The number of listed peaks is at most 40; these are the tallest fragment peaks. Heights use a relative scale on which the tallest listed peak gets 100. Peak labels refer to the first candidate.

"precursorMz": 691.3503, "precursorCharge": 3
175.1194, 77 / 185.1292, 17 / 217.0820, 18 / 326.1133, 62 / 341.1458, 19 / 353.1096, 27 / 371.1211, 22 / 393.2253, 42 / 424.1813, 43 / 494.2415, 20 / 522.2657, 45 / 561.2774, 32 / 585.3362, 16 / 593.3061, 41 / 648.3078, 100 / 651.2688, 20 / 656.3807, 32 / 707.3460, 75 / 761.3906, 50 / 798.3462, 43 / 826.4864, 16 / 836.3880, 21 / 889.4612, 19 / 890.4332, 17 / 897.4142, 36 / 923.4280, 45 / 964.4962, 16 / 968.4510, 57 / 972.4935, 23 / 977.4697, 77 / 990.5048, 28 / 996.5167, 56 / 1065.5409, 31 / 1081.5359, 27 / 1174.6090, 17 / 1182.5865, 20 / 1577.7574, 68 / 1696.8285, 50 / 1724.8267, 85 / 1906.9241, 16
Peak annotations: 175.1194 y1, 341.1458 internal PNE, 561.2774 y5, 648.3078 y6, 656.3807 b5, 761.3906 y7, 890.4332 y8, 972.4935 y17^2+, 977.4697 y9, 996.5167 b8
Interpretation: KIWLDPNEVSEISNANSR
P(correct): 99%
Other possibilities: none found
Chemical formula: C89H142N26O31
Monoisotopic mass: 2071.0334 Da
Share of listed intensity explained: 32%
Cleavages seen: 9 of 17
Protein match: Ribosomal protein L19 (SMACR_12706, A0A8S8ZZE1)
Position in protein: 21-38
Organism: Sordaria macrospora
Precursor neutral mass: 2071.029 Da

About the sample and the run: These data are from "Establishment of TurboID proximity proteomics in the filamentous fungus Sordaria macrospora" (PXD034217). Sampled organism(s): Sordaria macrospora. Experimental condition: material: mycelium; medium: Sordaria Westergaard's medium with 50 nM biotin and 40 mg/L arginine; time: 4 days growth; treatment: biotin boost 10 µM, 30 min; extract: biotin affinity purification (Strep-Tactin). Protein digestion was performed with trypsin. Instrument = Q Exactive HF. Fragments with a clear isotope pattern were recalculated as singly charged ions.